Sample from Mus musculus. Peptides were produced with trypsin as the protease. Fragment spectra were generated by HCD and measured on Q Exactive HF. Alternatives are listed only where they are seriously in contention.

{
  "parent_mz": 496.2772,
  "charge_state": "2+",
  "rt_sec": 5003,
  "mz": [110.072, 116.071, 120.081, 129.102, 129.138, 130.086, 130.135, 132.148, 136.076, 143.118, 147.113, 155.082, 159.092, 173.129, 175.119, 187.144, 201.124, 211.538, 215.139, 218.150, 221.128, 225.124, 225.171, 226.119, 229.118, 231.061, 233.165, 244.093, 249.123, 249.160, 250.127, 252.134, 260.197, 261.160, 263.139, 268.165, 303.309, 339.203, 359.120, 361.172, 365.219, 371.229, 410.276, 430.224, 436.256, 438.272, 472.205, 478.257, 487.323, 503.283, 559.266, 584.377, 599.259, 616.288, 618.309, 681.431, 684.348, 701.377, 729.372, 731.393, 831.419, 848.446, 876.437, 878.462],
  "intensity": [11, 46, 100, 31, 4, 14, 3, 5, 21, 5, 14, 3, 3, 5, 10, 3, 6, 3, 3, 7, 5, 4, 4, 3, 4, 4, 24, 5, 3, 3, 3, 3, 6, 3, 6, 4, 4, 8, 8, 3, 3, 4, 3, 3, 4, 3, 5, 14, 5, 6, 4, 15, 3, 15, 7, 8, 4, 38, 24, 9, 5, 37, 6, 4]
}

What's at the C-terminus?
Lysine, symbol K.

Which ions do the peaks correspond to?
120.081: immonium F; 129.102: y1-H2O; 130.086: y1-NH3; 147.113: y1; 233.165: a2; 260.197: y2; 261.160: b2; 359.120: int DDQ; 371.229: y3-NH3; 472.205: int LDDQ; 503.283: y4; 618.309: y5; 731.393: y6; 878.462: y7

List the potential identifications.
#1 LFLDDQLK: firm, 99%
Likely interfering peptide: RIC(+57.02)EGLFP, 2+, precursor 496.25. Ions: 116.071: y1; 263.139: y2; 430.224: b3; 559.266: b4; 616.288: b5; 729.372: b6; 876.437: b7